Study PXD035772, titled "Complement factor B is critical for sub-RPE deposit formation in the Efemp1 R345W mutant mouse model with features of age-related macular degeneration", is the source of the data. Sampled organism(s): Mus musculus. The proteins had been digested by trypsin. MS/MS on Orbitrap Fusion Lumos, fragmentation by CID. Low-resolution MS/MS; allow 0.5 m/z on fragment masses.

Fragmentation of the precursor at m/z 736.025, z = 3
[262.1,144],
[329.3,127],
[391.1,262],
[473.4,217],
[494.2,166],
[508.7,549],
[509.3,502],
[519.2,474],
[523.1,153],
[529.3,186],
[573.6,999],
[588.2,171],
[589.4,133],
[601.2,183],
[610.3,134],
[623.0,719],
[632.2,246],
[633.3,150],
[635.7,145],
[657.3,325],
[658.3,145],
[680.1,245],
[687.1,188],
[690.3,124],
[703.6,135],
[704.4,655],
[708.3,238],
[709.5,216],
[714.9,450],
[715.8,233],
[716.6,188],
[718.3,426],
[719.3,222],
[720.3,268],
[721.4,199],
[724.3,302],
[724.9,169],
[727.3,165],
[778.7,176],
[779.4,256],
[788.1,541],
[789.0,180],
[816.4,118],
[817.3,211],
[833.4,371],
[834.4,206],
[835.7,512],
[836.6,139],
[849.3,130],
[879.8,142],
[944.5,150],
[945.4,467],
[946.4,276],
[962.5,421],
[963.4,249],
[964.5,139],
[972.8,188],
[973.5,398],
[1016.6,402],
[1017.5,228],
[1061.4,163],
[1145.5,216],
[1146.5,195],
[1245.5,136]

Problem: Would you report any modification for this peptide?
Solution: Yes, specifically a TMT 6/10/11-plex tag on the N-terminus and carbamidomethylation on C5.

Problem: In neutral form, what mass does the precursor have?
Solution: Applying (m/z − 1.00728) × 3 yields 2205.053 Da.

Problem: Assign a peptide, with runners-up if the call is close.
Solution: [TMT6plex]-DLAQC[Carbamidomethyl]QAEVENSIQESR
Chance of being right: 99%

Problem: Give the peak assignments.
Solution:
mz,ion
262.1,y(2)
391.1,y(3)
519.2,y(4)
529.3,b(3)
573.6,b(8)^2
623.0,b(9)^2
632.2,y(5)
657.3,b(4)
658.3,b(4) iso1
719.3,y(6)
788.1,b(12)^2
816.4,y(7)-NH3
817.3,b(5)
833.4,y(7)
834.4,y(7) iso1
945.4,b(6)
946.4,b(6) iso1
962.5,y(8)
963.4,y(8) iso1
1016.6,b(16)^2
1061.4,y(9)
1145.5,b(8)
1146.5,b(8) iso1

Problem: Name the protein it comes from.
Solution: Myosin, heavy polypeptide 13, skeletal muscle (Myh13, B1AR69), residues 1737 to 1753.

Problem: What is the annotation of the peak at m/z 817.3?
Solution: m/z 817.3 is b(5): the first 5 residues (DLAQC), charge 1+.

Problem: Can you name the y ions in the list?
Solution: y2, y3, y4, y5, y6, y7, y8 and y9.